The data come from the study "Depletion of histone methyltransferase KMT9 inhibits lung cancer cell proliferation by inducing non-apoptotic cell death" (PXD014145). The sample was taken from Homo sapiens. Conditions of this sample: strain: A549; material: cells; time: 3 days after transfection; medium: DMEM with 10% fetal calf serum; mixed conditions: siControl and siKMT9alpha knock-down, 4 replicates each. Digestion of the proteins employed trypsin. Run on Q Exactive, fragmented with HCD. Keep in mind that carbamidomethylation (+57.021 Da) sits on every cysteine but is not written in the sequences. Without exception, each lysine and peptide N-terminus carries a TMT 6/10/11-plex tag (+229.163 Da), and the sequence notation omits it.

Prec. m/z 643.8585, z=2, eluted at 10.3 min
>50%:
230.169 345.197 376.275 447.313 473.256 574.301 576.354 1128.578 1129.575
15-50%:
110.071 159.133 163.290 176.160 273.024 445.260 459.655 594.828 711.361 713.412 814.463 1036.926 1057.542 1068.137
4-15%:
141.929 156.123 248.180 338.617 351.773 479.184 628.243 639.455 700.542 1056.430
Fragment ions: {"y1": 376.275, "y2": 447.313, "y3": 576.354, "y4": 713.412, "y5": 814.463, "b1": 345.197, "b2": 473.256, "b3": 574.301, "b4": 711.361, "a2": 445.260, "immonium H": 110.071, "cleaved tag": 230.169}
Peptide: DQTHEAK
How sure: 99%
Mods: only the fixed ones | Calculated mass: 1285.7032 Da | Intensity explained: 61% | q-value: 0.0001 | Source protein: THO complex subunit 5 (THOC5, Q13769) | Neutral mass: 1285.702 Da | Order not shown by the fragments: none